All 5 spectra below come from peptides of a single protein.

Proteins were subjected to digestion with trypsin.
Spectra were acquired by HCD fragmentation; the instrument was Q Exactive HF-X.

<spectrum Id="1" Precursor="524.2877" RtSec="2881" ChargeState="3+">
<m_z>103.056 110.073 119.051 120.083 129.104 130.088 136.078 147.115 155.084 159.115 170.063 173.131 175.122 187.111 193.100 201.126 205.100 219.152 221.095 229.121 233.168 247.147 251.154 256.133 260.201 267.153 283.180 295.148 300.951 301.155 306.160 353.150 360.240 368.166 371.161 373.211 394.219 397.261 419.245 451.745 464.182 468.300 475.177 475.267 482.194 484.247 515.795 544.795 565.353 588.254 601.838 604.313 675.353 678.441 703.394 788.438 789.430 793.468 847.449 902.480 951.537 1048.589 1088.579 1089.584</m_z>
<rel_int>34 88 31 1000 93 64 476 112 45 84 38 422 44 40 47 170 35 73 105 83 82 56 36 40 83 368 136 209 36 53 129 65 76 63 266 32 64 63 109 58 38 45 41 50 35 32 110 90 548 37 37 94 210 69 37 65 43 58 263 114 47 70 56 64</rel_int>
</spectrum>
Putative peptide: FFVEPGTDIPAHIK, secure
Peak labels: 147.115 [y1+]; 260.201 [y2+]; 397.261 [y3+]; 468.300 [y4+]; 565.353 [y5+]; 283.180 [y5++]; 678.441 [y6+]; 793.468 [y7+]; 951.537 [y9+]; 1048.589 [y10+]; 295.148 [b2+]; 394.219 [b3+]; 129.104 [y1-H2O+]; 130.088 [y1-NH3+]; 515.795 [y10-H2O++]; 703.394 [y13-H2O++]; 267.153 [a2+]; 155.084 [internal PG]; 201.126 [internal VE-CO]; 219.152 [internal FV-CO]; 229.121 [internal VE]; 247.147 [internal FV]; 251.154 [internal HI]; 256.133 [internal PGT]; 306.160 [internal PAH]; 371.161 [internal PGTD]; 419.245 [internal IPAH]; 484.247 [internal PGTDI]; 110.073 [immonium H]; 120.083 [immonium F]
Looks chimeric with: YGFISVNLAEDGKR, charge 3, m/z 523.61; its peaks: 175.122 [y1+]; 221.095 [b2+]; 360.240 [y3+]; 368.166 [b3+]; 475.267 [y4+]; 604.313 [y5+]; 675.353 [y6+]; 788.438 [y7+]; 902.480 [y8+]; 1088.579 [y10+]

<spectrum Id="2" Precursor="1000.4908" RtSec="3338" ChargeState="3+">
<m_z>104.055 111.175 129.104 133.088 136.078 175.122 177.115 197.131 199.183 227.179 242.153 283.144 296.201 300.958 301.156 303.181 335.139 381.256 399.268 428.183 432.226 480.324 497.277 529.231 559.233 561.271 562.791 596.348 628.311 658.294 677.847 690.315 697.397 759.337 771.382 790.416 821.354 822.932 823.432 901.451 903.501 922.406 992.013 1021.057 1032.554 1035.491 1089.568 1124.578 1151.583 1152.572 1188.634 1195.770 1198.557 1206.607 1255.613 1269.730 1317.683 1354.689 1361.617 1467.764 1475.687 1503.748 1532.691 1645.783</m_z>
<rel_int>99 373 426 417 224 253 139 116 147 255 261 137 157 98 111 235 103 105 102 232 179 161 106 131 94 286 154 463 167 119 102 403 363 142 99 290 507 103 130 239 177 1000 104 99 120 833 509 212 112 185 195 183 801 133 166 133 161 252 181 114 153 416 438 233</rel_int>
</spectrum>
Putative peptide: DGKPVVTPSQDMVLGNYYLTMEEEQR, secure
Peak labels: 175.122 [y1+]; 303.181 [y2+]; 432.226 [y3+]; 561.271 [y4+]; 690.315 [y5+]; 821.354 [y6+]; 922.406 [y7+]; 1035.491 [y8+]; 1198.557 [y9+]; 1361.617 [y10+]; 1532.691 [y12+]; 1645.783 [y13+]; 301.156 [b3+]; 497.277 [b5+]; 596.348 [b6+]; 697.397 [b7+]; 1124.578 [b11+]; 562.791 [b11++]; 1255.613 [b12+]; 628.311 [b12++]; 1354.689 [b13+]; 677.847 [b13++]; 1467.764 [b14+]; 901.451 [b17++]; 283.144 [b3-H2O+]; 197.131 [internal PV]; 296.201 [internal PVV]; 335.139 [internal GNY]; 428.183 [internal PSQD]; 658.294 [internal PSQDMV]; 104.055 [immonium M]; 136.078 [immonium Y]
Looks chimeric with: LLATVGEEVGELGSEQLTR, charge 2, m/z 1001.04; its peaks: 227.179 [b2+]; 399.268 [b4+]; 790.416 [y7+]; 903.501 [y8+]; 1089.568 [y10+]; 1188.634 [y11+]; 1317.683 [y12+]; 1503.748 [y14+]

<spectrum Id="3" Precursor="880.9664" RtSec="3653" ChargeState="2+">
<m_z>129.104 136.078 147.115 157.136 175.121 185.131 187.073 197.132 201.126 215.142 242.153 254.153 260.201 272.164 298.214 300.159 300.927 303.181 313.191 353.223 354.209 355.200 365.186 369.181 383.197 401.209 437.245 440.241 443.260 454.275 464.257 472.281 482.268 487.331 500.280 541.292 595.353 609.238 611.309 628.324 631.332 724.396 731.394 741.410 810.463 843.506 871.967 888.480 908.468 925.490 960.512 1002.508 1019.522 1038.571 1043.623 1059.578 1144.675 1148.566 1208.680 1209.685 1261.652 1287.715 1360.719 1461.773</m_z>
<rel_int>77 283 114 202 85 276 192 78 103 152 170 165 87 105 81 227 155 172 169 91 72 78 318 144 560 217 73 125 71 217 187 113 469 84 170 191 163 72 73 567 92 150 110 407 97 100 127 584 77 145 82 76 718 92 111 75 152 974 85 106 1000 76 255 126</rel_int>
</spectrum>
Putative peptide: EGLTVLEMFISTHGAR, secure
Peak labels: 175.121 [y1+]; 303.181 [y3+]; 440.241 [y4+]; 541.292 [y5+]; 628.324 [y6+]; 741.410 [y7+]; 888.480 [y8+]; 1019.522 [y9+]; 1148.566 [y10+]; 1261.652 [y11+]; 631.332 [y11++]; 1360.719 [y12+]; 1461.773 [y13+]; 731.394 [y13++]; 187.073 [b2+]; 300.159 [b3+]; 401.209 [b4+]; 500.280 [b5+]; 383.197 [b4-H2O+]; 482.268 [b5-H2O+]; 595.353 [b6-H2O+]; 724.396 [b7-H2O+]; 1002.508 [b9-H2O+]; 272.164 [a3+]; 472.281 [a5+]; 871.967 [prec-H2O++]; 197.132 [internal LT-H2O]; 201.126 [internal TV]; 215.142 [internal LT]

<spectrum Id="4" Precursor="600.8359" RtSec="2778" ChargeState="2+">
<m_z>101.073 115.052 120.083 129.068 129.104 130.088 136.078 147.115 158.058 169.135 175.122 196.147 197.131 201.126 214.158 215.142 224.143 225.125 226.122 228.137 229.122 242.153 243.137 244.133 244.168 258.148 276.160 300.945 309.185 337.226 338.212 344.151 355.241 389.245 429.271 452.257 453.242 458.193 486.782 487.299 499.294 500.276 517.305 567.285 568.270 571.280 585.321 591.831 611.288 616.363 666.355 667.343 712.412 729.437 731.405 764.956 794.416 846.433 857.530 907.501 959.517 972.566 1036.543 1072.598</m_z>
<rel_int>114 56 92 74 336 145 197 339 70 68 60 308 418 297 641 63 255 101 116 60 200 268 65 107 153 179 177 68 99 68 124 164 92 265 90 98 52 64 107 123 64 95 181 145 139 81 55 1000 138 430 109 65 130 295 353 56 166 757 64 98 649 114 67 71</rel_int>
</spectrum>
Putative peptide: QLLDDVQLEK, secure
Peak labels: 147.115 [y1+]; 276.160 [y2+]; 389.245 [y3+]; 517.305 [y4+]; 731.405 [y6+]; 846.433 [y7+]; 959.517 [y8+]; 1072.598 [y9+]; 242.153 [b2+]; 355.241 [b3+]; 129.104 [y1-H2O+]; 130.088 [y1-NH3+]; 258.148 [y2-H2O+]; 499.294 [y4-H2O+]; 500.276 [y4-NH3+]; 224.143 [b2-H2O+]; 225.125 [b2-NH3+]; 337.226 [b3-H2O+]; 338.212 [b3-NH3+]; 452.257 [b4-H2O+]; 453.242 [b4-NH3+]; 567.285 [b5-H2O+]; 568.270 [b5-NH3+]; 666.355 [b6-H2O+]; 667.343 [b6-NH3+]; 794.416 [b7-H2O+]; 907.501 [b8-H2O+]; 1036.543 [b9-H2O+]; 101.073 [a1+]; 214.158 [a2+]; 591.831 [prec-H2O++]; 201.126 [internal LD-CO]; 215.142 [internal LE-CO]; 228.137 [internal VQ]; 229.122 [internal LD]; 243.137 [internal LE]; 344.151 [internal LDD]; 458.193 [internal DDVQ]

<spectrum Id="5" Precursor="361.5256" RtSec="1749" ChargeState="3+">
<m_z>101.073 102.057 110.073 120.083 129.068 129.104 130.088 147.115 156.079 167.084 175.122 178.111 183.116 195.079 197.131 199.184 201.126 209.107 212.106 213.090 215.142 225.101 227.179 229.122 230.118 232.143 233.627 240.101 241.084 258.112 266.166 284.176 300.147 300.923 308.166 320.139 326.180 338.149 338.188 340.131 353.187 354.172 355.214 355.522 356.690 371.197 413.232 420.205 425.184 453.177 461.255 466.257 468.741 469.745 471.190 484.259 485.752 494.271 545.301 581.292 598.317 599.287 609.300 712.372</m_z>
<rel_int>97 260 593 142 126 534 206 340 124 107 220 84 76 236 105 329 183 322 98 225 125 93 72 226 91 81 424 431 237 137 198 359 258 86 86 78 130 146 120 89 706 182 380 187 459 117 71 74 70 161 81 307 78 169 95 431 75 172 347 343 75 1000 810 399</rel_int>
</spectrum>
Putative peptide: QEILDEAHK, secure
Peak labels: 147.115 [y1+]; 284.176 [y2+]; 355.214 [y3+]; 178.111 [y3++]; 484.259 [y4+]; 599.287 [y5+]; 300.147 [y5++]; 712.372 [y6+]; 356.690 [y6++]; 413.232 [y7++]; 258.112 [b2+]; 371.197 [b3+]; 129.104 [y1-H2O+]; 130.088 [y1-NH3+]; 266.166 [y2-H2O+]; 338.188 [y3-NH3+]; 233.627 [y4-H2O++]; 240.101 [b2-H2O+]; 241.084 [b2-NH3+]; 353.187 [b3-H2O+]; 354.172 [b3-NH3+]; 101.073 [a1+]; 230.118 [a2+]; 355.522 [prec-H2O+++]; 199.184 [internal IL-CO]; 201.126 [internal LD-CO]; 209.107 [internal AH]; 227.179 [internal IL]; 229.122 [internal LD]; 320.139 [internal EAH-H2O]; 338.149 [internal EAH]; 453.177 [internal DEAH]; 102.057 [immonium E]; 110.073 [immonium H]

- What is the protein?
  DNA-directed RNA polymerase subunit beta' (rpoC, A0A2R7ZTM7, Carnobacterium divergens).

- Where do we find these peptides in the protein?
  QLLDDVQLEK (177-186), DGKPVVTPSQDMVLGNYYLTMEEEQR (484-509), FFVEPGTDIPAHIK (594-607), QEILDEAHK (670-678), EGLTVLEMFISTHGAR (769-784).

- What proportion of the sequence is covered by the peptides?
  They account for 75 of the protein's 1209 residues (6%).